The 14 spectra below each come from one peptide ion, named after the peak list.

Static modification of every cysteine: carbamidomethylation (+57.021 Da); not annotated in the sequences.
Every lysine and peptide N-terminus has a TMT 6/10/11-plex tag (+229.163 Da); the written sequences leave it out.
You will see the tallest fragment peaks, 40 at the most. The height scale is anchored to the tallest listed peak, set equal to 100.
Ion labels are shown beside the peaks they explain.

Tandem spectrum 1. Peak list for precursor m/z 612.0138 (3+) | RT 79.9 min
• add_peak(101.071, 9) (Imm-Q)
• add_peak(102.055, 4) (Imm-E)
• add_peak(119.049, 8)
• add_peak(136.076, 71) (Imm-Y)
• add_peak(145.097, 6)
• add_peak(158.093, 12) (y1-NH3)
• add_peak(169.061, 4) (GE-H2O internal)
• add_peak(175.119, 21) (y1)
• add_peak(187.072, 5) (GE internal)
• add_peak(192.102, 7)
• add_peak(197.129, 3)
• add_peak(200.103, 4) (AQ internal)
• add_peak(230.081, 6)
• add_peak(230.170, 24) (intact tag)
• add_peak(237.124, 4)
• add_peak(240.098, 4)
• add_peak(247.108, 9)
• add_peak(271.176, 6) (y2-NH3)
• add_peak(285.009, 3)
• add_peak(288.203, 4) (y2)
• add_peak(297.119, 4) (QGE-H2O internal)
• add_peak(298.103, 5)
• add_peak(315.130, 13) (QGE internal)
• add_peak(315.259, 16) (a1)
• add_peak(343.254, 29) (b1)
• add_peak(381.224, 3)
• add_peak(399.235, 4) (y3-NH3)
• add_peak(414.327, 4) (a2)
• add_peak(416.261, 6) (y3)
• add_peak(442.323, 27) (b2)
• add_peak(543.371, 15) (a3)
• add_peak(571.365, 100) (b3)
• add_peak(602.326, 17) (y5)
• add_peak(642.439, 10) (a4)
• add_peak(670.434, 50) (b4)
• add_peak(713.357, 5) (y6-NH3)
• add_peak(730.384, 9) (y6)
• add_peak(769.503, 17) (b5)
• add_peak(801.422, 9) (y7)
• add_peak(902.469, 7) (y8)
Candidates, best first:
1) IVEVVYTAQGEQLR | 99%
Precursor mass error: -0.2 ppm

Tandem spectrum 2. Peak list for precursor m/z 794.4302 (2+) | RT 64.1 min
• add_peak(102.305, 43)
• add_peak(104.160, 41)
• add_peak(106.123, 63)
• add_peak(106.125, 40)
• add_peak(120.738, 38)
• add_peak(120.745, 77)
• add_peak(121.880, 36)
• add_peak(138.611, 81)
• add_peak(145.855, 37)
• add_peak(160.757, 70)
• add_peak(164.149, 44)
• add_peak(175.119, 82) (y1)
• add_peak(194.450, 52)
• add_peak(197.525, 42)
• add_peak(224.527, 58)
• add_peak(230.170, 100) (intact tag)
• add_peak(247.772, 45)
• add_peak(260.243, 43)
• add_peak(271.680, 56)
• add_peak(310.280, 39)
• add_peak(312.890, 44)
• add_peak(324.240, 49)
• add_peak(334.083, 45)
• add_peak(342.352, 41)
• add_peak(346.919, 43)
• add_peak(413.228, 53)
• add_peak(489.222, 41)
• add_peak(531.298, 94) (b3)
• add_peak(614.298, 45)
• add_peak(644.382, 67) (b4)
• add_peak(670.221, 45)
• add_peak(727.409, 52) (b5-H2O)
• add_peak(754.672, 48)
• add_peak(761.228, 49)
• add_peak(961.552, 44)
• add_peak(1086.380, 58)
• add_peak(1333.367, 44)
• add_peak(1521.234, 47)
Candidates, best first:
1) DSVLTPSQQIDR | 90%
Precursor mass error: -0.5 ppm

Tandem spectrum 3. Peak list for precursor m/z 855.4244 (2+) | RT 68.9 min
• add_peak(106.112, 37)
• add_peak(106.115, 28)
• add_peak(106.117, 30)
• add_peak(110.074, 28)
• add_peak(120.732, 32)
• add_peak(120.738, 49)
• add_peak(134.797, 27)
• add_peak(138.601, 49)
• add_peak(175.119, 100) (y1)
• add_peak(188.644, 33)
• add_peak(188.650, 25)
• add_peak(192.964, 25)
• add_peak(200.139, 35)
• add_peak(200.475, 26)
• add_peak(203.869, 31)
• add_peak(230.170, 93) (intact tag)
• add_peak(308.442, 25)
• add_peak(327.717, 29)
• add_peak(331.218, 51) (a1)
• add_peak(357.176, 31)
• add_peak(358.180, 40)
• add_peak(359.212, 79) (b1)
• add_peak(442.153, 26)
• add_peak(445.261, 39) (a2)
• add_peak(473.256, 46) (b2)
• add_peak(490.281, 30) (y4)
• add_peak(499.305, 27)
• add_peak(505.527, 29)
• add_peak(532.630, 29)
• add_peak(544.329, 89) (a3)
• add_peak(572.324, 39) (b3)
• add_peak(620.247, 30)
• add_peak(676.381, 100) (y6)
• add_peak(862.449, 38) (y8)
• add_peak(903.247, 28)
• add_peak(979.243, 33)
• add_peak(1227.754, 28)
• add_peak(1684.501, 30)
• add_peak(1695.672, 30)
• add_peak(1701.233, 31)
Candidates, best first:
1) ENVM[Oxidation]EADVSMAIR | 99%
Precursor mass error: +0.9 ppm

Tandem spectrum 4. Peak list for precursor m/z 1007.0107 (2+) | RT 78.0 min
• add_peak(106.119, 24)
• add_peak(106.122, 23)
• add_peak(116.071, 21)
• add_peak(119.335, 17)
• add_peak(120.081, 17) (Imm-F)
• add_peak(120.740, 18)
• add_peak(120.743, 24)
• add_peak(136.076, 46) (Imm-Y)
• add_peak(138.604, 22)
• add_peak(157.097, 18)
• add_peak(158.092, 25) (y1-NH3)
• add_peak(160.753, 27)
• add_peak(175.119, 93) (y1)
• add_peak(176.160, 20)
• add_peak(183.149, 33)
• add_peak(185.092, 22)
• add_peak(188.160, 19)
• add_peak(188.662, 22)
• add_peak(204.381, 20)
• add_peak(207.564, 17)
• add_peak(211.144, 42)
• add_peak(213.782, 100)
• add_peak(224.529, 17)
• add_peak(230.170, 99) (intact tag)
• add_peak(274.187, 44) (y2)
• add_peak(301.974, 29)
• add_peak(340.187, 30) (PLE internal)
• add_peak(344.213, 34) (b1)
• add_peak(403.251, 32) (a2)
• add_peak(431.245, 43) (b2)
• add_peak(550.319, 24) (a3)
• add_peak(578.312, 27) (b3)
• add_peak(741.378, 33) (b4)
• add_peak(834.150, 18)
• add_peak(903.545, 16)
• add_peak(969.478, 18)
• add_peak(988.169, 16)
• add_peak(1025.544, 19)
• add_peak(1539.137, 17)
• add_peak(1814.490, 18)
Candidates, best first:
1) NSFYLSNEESPLEVR | 90%
Precursor mass error: +0.7 ppm

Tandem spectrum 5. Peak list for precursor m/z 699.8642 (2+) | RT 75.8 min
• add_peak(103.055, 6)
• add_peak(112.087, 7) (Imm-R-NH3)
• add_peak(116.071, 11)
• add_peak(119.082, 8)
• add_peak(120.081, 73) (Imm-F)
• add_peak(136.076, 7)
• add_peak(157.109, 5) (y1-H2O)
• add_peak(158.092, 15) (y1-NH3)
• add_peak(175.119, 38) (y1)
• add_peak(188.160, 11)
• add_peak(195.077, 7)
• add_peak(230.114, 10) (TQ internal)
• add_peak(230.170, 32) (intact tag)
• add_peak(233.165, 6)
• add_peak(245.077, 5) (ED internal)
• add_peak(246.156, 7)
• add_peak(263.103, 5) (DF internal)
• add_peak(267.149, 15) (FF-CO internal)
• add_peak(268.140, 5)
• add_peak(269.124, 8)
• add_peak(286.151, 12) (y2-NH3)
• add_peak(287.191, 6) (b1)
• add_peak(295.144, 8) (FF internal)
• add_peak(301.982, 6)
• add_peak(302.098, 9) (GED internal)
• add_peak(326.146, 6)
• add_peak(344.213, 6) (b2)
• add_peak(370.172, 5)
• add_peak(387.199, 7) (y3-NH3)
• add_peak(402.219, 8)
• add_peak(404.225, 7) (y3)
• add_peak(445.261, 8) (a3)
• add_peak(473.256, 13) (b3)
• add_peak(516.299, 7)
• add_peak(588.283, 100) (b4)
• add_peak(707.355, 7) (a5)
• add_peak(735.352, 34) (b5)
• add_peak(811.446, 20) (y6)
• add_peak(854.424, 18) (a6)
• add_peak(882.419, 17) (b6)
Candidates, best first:
1) GGEDFFITQR | 99%
Precursor mass error: -0.3 ppm

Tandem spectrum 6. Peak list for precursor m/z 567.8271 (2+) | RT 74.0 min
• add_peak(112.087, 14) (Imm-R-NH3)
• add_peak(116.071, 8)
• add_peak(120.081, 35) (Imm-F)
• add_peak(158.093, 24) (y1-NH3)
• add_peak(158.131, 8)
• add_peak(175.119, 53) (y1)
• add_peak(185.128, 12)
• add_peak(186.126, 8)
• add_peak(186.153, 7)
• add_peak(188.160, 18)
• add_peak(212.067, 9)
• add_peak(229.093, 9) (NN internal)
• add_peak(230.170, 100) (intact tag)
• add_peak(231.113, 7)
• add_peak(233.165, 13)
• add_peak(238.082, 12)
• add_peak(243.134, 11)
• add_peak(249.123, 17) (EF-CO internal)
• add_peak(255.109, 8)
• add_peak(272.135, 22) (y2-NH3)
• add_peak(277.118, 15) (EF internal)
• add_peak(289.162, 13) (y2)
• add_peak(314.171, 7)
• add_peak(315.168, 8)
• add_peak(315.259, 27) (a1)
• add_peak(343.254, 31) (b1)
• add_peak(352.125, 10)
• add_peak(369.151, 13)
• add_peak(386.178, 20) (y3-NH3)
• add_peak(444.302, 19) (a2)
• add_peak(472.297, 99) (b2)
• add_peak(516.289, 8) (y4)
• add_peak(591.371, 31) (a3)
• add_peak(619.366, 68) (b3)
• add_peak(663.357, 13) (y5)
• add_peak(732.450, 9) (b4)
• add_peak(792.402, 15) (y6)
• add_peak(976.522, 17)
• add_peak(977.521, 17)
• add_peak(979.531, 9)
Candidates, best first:
1) LEFINNR | 99%
Precursor mass error: +0.0 ppm

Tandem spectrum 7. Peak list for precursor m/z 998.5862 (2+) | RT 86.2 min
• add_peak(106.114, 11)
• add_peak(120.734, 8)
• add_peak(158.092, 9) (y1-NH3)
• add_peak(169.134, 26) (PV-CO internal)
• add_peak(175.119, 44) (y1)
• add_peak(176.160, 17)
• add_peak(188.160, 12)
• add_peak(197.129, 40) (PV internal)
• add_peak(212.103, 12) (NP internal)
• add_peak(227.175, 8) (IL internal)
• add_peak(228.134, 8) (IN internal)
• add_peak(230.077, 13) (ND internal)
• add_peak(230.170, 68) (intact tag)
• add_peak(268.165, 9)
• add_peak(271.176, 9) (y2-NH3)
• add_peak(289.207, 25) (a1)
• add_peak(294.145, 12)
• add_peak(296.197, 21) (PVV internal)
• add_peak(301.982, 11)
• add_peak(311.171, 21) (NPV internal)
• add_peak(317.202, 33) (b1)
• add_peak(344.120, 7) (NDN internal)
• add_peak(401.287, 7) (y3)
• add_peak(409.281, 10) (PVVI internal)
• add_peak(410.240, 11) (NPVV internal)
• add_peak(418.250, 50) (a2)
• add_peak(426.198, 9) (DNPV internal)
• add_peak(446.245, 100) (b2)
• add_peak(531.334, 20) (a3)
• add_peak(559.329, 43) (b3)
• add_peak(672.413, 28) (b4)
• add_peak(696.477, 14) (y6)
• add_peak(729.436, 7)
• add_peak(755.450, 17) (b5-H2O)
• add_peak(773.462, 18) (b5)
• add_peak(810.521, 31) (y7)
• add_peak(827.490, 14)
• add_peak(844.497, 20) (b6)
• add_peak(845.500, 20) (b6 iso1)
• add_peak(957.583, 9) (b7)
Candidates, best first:
1) SEILTAINDNPVVIIR | 99%
Precursor mass error: +0.6 ppm

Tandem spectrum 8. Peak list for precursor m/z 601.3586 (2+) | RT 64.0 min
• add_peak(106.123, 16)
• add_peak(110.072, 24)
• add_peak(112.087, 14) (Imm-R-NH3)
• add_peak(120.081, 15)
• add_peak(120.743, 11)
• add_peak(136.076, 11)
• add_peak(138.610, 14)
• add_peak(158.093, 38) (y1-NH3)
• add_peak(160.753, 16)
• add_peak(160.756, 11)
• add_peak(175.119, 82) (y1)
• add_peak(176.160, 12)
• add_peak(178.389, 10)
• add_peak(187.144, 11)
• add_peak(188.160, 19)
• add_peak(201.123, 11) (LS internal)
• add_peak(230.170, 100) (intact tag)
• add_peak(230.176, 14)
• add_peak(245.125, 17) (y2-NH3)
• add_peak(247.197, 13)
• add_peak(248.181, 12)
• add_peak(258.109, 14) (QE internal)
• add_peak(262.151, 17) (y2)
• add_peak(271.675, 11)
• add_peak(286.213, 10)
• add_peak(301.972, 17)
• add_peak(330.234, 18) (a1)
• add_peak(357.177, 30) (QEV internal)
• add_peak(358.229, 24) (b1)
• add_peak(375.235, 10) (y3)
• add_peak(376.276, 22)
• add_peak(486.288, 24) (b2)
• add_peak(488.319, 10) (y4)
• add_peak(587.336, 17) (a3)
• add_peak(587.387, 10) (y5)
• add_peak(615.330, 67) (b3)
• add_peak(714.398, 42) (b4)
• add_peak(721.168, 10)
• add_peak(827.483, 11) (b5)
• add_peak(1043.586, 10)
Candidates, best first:
1) QQEVLLSR | 99%
Precursor mass error: -0.2 ppm

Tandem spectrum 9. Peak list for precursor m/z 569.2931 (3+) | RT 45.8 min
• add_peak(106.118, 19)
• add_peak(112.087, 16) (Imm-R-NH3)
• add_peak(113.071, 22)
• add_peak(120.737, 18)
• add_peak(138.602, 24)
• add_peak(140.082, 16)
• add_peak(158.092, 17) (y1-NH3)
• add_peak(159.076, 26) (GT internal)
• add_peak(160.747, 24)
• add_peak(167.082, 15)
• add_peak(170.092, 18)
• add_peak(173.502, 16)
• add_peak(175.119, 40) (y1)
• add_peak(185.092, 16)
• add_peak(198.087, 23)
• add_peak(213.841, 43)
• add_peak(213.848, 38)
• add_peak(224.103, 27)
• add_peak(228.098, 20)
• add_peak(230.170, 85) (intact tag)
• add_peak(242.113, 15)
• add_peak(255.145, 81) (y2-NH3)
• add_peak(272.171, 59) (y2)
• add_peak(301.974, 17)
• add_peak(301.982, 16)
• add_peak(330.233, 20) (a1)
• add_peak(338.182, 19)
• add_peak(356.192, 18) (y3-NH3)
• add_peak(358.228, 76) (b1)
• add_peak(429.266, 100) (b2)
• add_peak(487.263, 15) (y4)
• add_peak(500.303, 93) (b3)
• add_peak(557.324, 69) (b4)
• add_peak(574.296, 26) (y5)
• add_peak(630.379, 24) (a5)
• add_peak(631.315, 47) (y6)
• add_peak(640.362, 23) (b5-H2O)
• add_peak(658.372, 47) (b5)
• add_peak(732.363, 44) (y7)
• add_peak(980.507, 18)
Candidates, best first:
1) QAAGTTGSATGSNTPR | 99%
Precursor mass error: -1.1 ppm

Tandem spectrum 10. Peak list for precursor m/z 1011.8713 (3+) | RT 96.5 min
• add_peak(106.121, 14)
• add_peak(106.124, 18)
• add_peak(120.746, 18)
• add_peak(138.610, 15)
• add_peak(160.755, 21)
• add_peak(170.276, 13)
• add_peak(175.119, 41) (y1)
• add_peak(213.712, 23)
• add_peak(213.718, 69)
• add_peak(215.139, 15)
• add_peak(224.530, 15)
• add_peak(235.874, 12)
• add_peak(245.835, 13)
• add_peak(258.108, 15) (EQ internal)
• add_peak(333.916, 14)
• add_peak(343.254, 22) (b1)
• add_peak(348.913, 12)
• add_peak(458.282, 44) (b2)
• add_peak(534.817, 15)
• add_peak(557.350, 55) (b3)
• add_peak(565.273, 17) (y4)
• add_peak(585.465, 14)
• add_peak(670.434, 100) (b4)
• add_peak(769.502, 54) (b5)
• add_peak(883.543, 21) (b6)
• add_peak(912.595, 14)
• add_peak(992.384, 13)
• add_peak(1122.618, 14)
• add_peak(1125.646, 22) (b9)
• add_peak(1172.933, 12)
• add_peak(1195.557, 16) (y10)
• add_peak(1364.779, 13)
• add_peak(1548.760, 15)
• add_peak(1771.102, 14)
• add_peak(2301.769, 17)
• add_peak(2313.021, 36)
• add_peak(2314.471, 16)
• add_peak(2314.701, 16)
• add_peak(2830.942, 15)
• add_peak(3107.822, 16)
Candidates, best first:
1) IDVLVNNAGILETGSIEATSLEQFDR | 90%
Precursor mass error: +1.7 ppm

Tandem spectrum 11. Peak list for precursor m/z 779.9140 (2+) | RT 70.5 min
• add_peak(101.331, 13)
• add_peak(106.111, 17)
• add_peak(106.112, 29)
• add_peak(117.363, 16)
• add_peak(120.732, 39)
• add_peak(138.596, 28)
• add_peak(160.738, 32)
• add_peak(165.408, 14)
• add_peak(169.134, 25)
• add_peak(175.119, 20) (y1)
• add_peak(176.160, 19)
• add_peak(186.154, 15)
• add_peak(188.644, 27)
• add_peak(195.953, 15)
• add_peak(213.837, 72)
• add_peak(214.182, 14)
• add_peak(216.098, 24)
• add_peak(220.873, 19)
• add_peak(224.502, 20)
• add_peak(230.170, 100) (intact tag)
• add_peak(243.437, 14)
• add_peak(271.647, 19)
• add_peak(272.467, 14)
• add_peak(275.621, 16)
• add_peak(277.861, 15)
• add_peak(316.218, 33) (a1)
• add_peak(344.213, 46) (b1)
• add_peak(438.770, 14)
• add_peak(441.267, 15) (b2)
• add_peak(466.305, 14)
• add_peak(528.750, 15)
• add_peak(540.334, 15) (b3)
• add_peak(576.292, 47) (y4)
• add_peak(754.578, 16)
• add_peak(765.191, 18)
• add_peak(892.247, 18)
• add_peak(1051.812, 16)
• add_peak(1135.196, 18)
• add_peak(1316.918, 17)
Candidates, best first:
1) NPVSQLDCLQR | 99%
Precursor mass error: -0.1 ppm

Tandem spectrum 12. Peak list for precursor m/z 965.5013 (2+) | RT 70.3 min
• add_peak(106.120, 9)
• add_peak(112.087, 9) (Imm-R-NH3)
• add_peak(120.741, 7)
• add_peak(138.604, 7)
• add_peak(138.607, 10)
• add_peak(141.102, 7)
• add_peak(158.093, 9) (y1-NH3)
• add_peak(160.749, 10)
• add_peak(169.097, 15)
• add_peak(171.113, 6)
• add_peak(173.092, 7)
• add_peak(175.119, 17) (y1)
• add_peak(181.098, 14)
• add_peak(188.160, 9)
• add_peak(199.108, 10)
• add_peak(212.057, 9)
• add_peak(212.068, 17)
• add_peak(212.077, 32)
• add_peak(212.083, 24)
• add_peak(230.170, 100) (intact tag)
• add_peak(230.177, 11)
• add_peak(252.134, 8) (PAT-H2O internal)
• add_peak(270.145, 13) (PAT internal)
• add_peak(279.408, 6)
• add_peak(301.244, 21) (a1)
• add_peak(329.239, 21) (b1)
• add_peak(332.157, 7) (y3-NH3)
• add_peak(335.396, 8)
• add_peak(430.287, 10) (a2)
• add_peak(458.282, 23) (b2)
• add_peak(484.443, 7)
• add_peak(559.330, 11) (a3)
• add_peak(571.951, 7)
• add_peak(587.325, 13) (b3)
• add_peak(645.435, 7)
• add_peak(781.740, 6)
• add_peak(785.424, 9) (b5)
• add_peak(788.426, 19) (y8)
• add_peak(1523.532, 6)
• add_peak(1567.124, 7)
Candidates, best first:
1) VEEPTLEDGLPATSSR | 90%
Precursor mass error: -0.7 ppm

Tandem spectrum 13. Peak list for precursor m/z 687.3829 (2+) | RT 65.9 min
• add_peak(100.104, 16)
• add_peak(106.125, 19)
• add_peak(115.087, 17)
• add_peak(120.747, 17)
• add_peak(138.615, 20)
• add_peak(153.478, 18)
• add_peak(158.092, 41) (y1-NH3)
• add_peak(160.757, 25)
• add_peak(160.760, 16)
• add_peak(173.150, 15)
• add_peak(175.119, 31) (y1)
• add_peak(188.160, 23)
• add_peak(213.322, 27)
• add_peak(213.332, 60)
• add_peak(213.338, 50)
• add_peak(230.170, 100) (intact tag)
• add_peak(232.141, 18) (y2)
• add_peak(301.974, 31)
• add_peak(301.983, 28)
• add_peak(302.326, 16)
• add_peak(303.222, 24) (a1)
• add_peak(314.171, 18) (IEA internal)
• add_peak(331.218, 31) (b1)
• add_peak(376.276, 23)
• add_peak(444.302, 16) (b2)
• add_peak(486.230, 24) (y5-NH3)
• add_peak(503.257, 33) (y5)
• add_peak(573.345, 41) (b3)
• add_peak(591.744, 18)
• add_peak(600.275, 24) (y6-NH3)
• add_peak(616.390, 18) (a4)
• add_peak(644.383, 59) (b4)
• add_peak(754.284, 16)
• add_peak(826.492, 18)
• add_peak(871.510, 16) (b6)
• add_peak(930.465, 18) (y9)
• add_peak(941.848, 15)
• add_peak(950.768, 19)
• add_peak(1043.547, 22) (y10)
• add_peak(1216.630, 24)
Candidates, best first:
1) TIEALNPSSGR | 99%
Precursor mass error: -0.1 ppm

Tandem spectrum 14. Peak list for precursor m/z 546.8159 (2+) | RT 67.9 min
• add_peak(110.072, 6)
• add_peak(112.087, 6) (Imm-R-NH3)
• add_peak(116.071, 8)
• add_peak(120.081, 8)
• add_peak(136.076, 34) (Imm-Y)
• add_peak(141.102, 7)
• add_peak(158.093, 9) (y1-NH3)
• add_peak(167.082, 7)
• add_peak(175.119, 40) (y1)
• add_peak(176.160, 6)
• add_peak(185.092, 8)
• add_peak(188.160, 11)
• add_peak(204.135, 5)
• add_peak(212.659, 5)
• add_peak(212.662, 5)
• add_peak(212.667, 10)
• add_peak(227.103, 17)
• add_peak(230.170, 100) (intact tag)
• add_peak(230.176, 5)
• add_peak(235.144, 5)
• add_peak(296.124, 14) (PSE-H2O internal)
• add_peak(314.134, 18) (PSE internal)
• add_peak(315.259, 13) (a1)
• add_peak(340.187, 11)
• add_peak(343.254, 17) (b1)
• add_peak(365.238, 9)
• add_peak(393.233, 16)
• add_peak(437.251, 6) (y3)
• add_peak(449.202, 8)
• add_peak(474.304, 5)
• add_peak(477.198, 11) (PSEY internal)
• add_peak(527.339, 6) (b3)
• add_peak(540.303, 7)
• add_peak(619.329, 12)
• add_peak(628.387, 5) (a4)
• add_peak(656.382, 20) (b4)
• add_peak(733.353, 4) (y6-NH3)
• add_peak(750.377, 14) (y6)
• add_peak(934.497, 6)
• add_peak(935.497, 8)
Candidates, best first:
1) LPSEYVR | 95%
Precursor mass error: -0.5 ppm

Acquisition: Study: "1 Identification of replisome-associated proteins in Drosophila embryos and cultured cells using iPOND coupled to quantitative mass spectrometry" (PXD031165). Origin (species): Drosophila melanogaster. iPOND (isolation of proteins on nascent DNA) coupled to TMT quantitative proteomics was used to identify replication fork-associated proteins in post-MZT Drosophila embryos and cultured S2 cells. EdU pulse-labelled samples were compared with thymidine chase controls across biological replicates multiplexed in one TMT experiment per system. The sample: material: whole embryos; time: 3-5 h after egg laying (post-MZT); extract: iPOND streptavidin pull-down of EdU-labelled nascent chromatin; multiplexed conditions: EdU pulse and thymidine chase replicates. The digesting enzyme was trypsin. Method used for fragmentation: HCD.